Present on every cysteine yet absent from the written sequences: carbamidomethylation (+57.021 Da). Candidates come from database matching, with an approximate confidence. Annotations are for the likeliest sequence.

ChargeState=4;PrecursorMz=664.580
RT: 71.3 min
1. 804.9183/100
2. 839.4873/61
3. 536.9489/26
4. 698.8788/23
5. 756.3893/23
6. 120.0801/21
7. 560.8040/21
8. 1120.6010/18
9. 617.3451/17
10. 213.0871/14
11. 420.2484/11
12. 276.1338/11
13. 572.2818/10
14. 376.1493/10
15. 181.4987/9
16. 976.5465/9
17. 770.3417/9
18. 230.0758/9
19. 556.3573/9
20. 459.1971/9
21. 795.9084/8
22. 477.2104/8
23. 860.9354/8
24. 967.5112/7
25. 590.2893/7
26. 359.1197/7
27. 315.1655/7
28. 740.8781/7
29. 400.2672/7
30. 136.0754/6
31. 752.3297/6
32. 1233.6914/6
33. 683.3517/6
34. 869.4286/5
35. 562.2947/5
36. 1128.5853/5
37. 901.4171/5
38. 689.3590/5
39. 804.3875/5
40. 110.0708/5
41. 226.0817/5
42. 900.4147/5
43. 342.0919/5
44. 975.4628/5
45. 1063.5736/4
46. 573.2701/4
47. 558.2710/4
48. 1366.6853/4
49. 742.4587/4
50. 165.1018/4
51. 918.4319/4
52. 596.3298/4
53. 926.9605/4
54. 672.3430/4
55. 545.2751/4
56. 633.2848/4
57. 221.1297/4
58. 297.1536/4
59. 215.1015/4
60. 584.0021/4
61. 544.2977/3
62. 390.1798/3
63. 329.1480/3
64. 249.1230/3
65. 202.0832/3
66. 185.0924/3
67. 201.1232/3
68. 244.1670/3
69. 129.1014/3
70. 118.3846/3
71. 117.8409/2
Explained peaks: 244.1670 y2; 400.2672 y3; 556.3573 y5; 839.4873 y7; 420.2484 y7^2; 976.5465 y8; 1063.5736 y9; 1120.6010 y10; 560.8040 y10^2; 1233.6914 y11; 617.3451 y11^2; 698.8788 y12^2; 756.3893 y13^2; 804.9183 y14^2; 536.9489 y14^3; 276.1338 b2; 390.1798 b3; 477.2104 b4; 590.2893 b5; 689.3590 b6; 804.3875 b7; 918.4319 b8; 129.1014 y1-H2O; 795.9084 y14-H2O^2; 860.9354 y15-NH3^2; 975.4628 y17-NH3^2; 459.1971 b4-H2O; 572.2818 b5-H2O; 573.2701 b5-NH3; 672.3430 b6-NH3; 900.4147 b8-H2O; 562.2947 a5; 185.0924 int PD-CO; 201.1232 int SI; 202.0832 int NS; 213.0871 int PD; 215.1015 int VD; 230.0758 int DN; 297.1536 int NSI-H2O; 315.1655 int NSI; 329.1480 int VDN; 359.1197 int DNE; 376.1493 int PDY; 596.3298 int PWGVR; 633.2848 int PDYLGS; 110.0708 H immonium; 120.0801 F immonium; 136.0754 Y immonium; 901.4171 b8-H2O M+1
Call: FQNSIVDNEPDYLGSHPWGVRPK, confident
Modified residues: none | Calculated mass: 2654.2877 Da | Bonds covered: 18 of 22 | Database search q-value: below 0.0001 | Precursor neutral mass: 2654.291 Da

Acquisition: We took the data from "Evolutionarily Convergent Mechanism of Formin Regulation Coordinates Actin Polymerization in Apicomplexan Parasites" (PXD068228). Species of origin: Toxoplasma gondii ME49. Sample details: strain: ME49; extract: in-gel tryptic digest. Digestion of the proteins employed trypsin. The data come from Orbitrap Eclipse.